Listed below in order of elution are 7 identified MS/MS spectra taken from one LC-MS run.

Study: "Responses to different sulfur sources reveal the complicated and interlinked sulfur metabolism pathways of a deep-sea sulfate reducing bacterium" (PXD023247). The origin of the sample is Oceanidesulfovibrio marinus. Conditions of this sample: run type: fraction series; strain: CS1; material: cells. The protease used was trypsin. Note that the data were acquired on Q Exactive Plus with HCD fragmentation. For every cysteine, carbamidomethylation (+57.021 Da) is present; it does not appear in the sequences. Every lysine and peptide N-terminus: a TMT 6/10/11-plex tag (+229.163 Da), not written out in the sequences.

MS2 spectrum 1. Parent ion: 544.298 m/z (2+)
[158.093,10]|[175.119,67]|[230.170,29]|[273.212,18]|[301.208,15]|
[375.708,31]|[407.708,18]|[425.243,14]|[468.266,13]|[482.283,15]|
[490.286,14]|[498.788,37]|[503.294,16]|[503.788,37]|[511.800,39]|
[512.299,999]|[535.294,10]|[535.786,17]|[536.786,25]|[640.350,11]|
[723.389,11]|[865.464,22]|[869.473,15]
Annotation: 175.119 y1 +R, 468.266 y4 +HGV, 640.350 y6 +AT, 301.208 b1 +A, 407.708 b6^2, 158.093 y1-NH3, 723.389 y7-CH4SO, 273.212 a1, 512.299 precursor-CH4SO^2, 535.294 precursor-H2O^2, 535.786 precursor-NH3^2, 230.170 tag ion
Plausible peptides:
1. AM[+15.9949]ATHGVR, 90%

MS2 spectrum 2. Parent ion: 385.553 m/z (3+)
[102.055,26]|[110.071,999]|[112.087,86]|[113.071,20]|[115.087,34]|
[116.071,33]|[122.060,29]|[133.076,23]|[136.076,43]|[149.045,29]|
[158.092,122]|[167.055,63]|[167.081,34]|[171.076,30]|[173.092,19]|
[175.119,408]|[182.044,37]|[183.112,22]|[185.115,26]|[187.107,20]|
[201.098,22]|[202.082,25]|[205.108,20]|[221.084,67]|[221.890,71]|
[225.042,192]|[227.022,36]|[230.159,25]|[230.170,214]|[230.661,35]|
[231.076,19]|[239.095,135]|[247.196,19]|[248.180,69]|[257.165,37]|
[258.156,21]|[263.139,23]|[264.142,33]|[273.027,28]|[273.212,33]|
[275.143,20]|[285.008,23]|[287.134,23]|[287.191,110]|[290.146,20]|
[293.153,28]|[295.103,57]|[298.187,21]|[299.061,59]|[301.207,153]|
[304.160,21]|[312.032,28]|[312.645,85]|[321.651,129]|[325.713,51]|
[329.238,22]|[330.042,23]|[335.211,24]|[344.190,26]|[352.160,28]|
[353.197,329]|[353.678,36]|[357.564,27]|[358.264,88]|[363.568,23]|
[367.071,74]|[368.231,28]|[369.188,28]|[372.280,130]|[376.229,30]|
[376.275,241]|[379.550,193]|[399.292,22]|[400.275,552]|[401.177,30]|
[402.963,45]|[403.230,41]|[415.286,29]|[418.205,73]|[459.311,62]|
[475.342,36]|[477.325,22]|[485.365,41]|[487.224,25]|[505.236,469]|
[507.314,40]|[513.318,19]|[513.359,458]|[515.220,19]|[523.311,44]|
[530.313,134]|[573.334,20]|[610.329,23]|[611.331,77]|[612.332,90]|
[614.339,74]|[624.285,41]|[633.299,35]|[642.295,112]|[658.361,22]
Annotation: 175.119 y1 +R, 304.160 y2 +E, 418.205 y3 +N, 505.236 y4 +S, 642.295 y5 +H, 321.651 y5^2, 301.207 b1 +A, 400.275 b2 +V, 513.359 b3 +L, 325.713 b4^2 +H, 158.092 y1-NH3, 287.134 y2-NH3, 401.177 y3-NH3, 487.224 y4-H2O, 624.285 y5-H2O, 312.645 y5-H2O^2, 369.188 y6-H2O^2, 273.212 a1, 372.280 a2, 485.365 a3, 379.550 precursor-H2O^3, 202.082 int SN, 102.055 E immonium, 110.071 H immonium, 112.087 R-NH3 immonium, 230.170 tag ion
Plausible peptides:
1. AVLHSNER, 99%

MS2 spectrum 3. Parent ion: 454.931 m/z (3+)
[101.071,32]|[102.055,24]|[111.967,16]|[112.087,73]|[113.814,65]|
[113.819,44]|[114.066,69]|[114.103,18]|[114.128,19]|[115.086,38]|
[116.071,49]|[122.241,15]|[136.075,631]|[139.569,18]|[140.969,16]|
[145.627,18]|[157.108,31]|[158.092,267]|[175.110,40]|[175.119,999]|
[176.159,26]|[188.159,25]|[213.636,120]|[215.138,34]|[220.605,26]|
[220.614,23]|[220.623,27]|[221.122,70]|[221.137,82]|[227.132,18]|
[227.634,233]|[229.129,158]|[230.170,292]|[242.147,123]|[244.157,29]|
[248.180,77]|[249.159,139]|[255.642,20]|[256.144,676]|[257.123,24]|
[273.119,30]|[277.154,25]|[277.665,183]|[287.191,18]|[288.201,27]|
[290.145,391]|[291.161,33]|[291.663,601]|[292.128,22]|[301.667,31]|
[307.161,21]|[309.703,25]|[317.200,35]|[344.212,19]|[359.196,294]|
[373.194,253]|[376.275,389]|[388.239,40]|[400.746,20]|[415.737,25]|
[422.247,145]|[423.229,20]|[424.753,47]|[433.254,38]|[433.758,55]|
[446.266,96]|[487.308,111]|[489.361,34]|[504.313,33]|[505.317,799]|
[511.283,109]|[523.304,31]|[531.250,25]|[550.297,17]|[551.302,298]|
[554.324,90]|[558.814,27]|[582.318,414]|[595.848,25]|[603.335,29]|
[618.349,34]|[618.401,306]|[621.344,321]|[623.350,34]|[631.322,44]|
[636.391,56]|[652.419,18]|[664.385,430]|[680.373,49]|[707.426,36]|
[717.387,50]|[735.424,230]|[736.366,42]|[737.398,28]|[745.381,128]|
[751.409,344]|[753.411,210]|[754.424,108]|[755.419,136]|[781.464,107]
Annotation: 376.275 y1 +K, 505.317 y2 +E, 618.401 y3 +I, 309.703 y3^2, 781.464 y4 +Y, 317.200 b1 +S, 227.634 b2^2 +H, 511.283 b3 +G, 256.144 b3^2, 582.318 b4 +A, 291.663 b4^2, 745.381 b5 +Y, 373.194 b5^2, 487.308 y2-H2O, 244.157 y2-H2O^2, 554.324 a4, 717.387 a5, 249.159 int YI-CO, 277.154 int YI, 292.128 int GAY, 102.055 E immonium, 136.075 Y immonium, 230.170 tag ion
Plausible peptides:
1. SHGAYIEK, 99%

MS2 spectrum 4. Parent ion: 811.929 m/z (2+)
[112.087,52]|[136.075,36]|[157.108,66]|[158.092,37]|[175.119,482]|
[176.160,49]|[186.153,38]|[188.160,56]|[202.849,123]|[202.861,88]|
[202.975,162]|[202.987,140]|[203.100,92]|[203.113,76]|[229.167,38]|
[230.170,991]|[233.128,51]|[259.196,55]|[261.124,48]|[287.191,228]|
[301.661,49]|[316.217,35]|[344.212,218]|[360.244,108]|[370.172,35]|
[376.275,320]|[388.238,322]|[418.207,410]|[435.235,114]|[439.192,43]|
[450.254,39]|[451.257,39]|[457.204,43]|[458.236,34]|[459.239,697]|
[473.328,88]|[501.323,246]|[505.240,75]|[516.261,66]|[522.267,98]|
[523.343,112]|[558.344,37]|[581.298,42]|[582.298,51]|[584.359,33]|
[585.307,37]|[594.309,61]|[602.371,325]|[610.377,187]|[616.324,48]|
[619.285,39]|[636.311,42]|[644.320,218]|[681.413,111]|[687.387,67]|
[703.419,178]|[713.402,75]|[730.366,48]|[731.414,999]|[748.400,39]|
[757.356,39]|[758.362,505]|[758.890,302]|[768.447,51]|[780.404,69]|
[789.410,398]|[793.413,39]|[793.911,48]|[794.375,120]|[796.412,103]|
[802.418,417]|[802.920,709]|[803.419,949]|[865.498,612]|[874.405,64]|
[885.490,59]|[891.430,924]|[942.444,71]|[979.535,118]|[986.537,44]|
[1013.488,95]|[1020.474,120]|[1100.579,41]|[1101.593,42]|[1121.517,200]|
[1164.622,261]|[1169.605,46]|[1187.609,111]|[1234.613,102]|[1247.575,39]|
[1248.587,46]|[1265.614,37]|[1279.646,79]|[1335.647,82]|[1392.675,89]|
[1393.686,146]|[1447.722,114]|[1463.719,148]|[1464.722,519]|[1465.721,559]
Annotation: 376.275 y1 +K, 523.343 y2 +F, 610.377 y3 +S, 681.413 y4 +A, 768.447 y5 +S, 865.498 y6 +P, 979.535 y7 +N, 1164.622 y9 +GQ, 1279.646 y10 +D, 344.212 b1 +N, 459.239 b2 +D, 516.261 b3 +G, 644.320 b4 +Q, 758.362 b5 +N, 942.444 b7 +PS, 1013.488 b8 +A, 1247.575 b10 +SF, 316.217 a1, 616.324 a4, 730.366 a5, 802.920 precursor-H2O^2, 803.419 precursor-NH3^2, 370.172 int NPSA, 230.170 tag ion, 1248.587 b10 13C
Plausible peptides:
1. NDGQNPSASFK, 99%
Another precursor seems to contribute: GTLTEPGTNSPYR/2 at m/z 811.42, with 175.119 y1, 388.238 b2, 435.235 y3, 501.323 b3, 522.267 y4, 602.371 b4, 636.311 y5, 731.414 b5, 794.375 y7, 885.490 b7, 891.430 y8, 986.537 b8, 1020.474 y9, 1100.579 b9, 1121.517 y10, 1187.609 b10, 1234.613 y11, 1335.647 y12, 1447.722 b12

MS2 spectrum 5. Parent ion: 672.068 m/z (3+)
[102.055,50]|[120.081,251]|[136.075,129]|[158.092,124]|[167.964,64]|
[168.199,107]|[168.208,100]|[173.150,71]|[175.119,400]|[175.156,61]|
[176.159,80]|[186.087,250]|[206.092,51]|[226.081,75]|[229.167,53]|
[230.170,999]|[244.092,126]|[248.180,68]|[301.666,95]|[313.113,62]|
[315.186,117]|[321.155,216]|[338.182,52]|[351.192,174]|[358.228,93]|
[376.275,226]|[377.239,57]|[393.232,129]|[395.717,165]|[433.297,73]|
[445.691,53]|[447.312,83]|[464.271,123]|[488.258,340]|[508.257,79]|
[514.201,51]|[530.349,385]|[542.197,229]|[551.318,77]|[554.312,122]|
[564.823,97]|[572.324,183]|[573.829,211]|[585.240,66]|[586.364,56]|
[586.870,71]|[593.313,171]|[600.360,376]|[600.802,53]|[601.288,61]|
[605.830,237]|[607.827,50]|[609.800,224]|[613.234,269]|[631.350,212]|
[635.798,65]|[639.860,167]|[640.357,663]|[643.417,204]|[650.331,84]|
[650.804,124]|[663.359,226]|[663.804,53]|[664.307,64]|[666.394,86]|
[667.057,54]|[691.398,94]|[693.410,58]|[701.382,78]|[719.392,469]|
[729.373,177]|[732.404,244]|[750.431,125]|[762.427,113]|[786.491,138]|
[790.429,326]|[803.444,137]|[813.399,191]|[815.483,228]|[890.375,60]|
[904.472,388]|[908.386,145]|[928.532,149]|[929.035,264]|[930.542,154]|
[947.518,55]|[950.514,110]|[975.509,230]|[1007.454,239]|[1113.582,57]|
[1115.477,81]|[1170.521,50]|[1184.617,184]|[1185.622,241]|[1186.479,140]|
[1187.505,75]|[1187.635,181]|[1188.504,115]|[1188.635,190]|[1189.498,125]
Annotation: 376.275 y1 +K, 447.312 y2 +A, 815.483 y6, 586.870 y7^2 +K, 643.417 y8^2 +L, 358.228 b1 +Q, 729.373 b5, 600.360 b7^2 +LK, 666.394 precursor-NH3^3, 102.055 E immonium, 230.170 tag ion
Plausible peptides:
1. QAANDLKPAAEAK, 90%
Another precursor seems to contribute: YAEGYPGK/2 at m/z 671.87, with 433.297 y2, 464.271 b2, 530.349 y3, 593.313 b3, 650.331 b4, 693.410 y4, 750.431 y5, 813.399 b5, 950.514 y7

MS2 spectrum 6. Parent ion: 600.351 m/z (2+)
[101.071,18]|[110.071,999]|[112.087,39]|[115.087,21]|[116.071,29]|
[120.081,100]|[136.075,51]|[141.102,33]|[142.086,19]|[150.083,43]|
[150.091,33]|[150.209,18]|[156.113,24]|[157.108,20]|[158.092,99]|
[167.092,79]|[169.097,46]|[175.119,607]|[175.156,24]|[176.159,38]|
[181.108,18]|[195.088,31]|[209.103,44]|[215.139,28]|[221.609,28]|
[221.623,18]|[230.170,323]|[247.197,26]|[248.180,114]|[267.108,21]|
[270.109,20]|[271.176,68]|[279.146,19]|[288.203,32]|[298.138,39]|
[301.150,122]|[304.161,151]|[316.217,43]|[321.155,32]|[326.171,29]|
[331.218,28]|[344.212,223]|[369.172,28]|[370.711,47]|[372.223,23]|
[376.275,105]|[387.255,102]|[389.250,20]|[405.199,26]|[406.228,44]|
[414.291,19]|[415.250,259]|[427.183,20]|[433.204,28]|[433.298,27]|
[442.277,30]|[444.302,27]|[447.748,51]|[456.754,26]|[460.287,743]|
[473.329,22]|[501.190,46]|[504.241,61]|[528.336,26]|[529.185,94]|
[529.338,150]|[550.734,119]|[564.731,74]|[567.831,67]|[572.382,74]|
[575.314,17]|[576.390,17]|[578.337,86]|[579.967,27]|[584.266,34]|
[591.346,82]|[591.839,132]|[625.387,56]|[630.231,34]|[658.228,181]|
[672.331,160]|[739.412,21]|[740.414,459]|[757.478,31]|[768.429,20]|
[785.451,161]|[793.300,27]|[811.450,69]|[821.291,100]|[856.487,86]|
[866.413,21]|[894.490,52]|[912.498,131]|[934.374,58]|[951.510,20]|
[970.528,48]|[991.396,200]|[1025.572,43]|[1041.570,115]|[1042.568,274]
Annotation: 175.119 y1 +R, 288.203 y2 +I, 389.250 y3 +T, 460.287 y4 +A, 575.314 y5 +D, 785.451 y7 +PL, 856.487 y8 +A, 344.212 b1 +N, 415.250 b2 +A, 625.387 b4 +PL, 740.414 b5 +D, 811.450 b6 +A, 912.498 b7 +T, 1025.572 b8 +I, 157.108 y1-H2O, 158.092 y1-NH3, 271.176 y2-NH3, 372.223 y3-NH3, 442.277 y4-H2O, 768.429 y7-NH3, 894.490 b7-H2O, 316.217 a1, 387.255 a2, 591.346 precursor-H2O^2, 591.839 precursor-NH3^2, 326.171 int PLD, 112.087 R-NH3 immonium, 230.170 tag ion
Plausible peptides:
1. NAPLDATIR, 99%

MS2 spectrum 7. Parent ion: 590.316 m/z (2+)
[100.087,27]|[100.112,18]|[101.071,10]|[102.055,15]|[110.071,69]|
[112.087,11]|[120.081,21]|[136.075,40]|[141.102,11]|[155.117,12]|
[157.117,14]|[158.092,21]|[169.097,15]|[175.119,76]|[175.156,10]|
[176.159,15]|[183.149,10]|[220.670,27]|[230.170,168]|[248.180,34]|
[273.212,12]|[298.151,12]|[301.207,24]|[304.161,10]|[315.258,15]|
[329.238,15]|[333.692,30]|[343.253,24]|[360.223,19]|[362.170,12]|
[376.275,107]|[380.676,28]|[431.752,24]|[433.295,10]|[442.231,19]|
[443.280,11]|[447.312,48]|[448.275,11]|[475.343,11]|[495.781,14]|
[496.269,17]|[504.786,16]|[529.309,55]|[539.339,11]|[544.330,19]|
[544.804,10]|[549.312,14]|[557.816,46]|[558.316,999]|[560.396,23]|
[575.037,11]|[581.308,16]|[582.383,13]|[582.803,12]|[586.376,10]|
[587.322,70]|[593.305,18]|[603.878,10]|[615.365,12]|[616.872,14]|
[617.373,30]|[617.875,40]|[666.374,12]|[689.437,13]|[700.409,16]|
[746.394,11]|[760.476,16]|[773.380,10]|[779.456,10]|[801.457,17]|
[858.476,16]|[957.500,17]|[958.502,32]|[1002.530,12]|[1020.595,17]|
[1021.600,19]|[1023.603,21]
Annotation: 175.119 y1 +R, 593.305 y5, 343.253 b1 +L, 587.322 b3 +ED, 700.409 b4 +L, 801.457 b5 +T, 858.476 b6 +G, 158.092 y1-NH3, 529.309 y5-CH4SO, 773.380 y7-CH4SO, 315.258 a1, 558.316 precursor-CH4SO^2, 581.308 precursor-H2O^2, 102.055 E immonium, 112.087 R-NH3 immonium, 230.170 tag ion
Plausible peptides:
1. LEDLTGM[+15.9949]R, 90%
Another precursor seems to contribute: EHLGLTQAEIAK/3 at m/z 590.02, with 376.275 y1, 447.312 y2, 496.269 b2, 560.396 y3, 666.374 b4, 689.437 y4, 760.476 y5, 779.456 b5